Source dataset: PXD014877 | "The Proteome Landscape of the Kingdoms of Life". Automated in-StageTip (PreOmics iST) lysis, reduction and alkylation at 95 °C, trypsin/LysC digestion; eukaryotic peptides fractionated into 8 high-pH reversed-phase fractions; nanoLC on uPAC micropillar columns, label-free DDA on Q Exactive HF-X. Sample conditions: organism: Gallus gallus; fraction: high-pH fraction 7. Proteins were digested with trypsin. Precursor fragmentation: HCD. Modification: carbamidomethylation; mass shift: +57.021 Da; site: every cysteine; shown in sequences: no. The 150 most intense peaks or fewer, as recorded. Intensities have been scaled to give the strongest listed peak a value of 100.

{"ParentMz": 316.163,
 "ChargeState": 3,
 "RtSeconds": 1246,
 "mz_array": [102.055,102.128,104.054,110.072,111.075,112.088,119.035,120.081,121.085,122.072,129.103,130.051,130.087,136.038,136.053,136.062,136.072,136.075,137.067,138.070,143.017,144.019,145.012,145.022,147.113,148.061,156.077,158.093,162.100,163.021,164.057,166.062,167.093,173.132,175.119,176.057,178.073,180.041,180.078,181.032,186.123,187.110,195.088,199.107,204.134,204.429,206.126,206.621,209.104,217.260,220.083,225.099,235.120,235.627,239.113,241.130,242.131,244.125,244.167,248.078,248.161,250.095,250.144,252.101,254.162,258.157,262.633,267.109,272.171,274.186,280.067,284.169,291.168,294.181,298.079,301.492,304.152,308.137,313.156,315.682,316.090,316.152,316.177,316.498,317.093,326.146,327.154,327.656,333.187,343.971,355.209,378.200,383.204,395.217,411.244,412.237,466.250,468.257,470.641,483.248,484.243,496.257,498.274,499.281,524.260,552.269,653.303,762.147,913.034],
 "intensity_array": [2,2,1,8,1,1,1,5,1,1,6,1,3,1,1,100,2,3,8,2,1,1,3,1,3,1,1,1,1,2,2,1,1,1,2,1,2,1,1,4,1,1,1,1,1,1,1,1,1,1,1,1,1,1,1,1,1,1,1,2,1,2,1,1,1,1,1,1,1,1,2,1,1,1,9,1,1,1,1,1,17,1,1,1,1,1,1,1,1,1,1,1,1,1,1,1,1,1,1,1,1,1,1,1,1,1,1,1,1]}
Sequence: TRHEEFK
Confidence: 90%
Other possibilities: none found
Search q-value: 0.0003
Observed mass: 945.467 Da
Residues the ladder does not order: T1-R2
Peak identities: 102.055 Imm-E, 110.072 Imm-H, 111.075 Imm-H 13C, 112.088 Imm-R-NH3, 120.081 Imm-F, 121.085 Imm-F 13C, 129.103 y1-H2O, 130.087 y1-NH3, 147.113 y1, 241.130 b2-NH3, 242.131 b2-NH3 13C, 258.157 b2, 262.633 b4++, 294.181 y2, 327.154 b5++, 327.656 b5++ 13C, 395.217 b3, 524.260 b4, 552.269 y4, 653.303 b5